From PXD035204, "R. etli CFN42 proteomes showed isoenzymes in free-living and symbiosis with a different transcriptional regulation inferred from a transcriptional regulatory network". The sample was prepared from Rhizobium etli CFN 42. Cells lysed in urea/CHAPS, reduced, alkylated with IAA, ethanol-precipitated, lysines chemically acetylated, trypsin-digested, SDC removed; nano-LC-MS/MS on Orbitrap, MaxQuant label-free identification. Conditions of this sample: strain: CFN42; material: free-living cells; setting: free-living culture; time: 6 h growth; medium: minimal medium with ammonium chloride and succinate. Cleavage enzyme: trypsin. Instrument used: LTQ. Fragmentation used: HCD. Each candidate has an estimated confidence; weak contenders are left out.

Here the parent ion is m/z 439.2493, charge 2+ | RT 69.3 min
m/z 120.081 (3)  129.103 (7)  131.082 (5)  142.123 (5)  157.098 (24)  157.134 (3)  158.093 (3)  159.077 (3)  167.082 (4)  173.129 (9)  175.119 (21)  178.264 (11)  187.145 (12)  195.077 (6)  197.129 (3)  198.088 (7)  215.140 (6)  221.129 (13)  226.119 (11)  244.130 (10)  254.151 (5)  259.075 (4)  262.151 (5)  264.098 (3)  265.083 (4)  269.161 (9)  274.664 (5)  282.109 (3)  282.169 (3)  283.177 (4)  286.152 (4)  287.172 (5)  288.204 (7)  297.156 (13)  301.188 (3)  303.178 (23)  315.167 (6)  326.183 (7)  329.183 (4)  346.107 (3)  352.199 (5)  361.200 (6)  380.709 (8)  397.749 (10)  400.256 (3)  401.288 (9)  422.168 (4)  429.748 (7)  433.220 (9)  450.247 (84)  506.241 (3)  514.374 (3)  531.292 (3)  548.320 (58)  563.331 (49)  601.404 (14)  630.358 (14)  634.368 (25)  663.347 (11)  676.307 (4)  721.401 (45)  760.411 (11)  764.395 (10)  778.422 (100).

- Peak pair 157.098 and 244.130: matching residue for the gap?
  Taking the difference yields 87.032, in agreement with serine (S), residue mass 87.032.

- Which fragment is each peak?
  120.08 is imm F; 129.10 is a2; 131.08 is internal-SA-28; 157.10 is b2; 158.09 is y1-17; 159.08 is internal-SA; 175.12 is y1; 226.12 is b3-18; 244.13 is b3; 282.17 is y5(2+); 286.15 is y3-17; 287.17 is a4; 297.16 is b4-18; 303.18 is y3; 315.17 is b4; 329.18 is internal-GSAI; 352.20 is y7-18(2+); 361.20 is y7(2+); 380.71 is y8-18(2+); 433.22 is y4-17; 450.25 is y4; 563.33 is y5; 634.37 is y6; 721.40 is y7; 760.41 is y8-18; 778.42 is y8

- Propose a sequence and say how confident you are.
  VGSAIFGAR 0.99